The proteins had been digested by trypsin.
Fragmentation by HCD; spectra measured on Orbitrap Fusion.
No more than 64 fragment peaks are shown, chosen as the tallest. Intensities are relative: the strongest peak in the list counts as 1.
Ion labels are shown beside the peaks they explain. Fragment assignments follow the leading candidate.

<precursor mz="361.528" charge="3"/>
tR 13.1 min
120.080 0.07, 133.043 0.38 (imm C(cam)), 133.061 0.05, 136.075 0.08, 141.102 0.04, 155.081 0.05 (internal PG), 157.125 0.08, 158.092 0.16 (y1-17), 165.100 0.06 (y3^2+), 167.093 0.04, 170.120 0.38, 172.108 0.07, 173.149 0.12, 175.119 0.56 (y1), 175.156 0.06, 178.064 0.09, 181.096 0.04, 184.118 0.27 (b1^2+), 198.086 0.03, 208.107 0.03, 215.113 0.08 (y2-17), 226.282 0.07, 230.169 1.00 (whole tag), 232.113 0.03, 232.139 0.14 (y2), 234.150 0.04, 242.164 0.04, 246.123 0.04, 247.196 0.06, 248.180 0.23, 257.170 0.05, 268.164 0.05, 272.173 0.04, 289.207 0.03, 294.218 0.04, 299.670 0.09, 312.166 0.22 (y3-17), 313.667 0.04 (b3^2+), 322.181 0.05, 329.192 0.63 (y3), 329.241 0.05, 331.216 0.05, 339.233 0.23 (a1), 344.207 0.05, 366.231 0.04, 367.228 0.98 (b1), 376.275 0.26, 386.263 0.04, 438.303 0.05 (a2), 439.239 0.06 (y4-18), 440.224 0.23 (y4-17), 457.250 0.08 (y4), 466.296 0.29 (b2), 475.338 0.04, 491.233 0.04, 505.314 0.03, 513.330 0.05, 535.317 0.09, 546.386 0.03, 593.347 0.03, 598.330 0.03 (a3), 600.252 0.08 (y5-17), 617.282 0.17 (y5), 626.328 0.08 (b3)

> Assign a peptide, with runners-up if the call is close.
1. [TMT6plex]-HVC[Carbamidomethyl]QPGR [firm, 99%]

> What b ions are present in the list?
b1, b2 and b3.

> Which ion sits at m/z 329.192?
At m/z 329.192: y3, corresponding to the last 3 residues (PGR), charge 1+.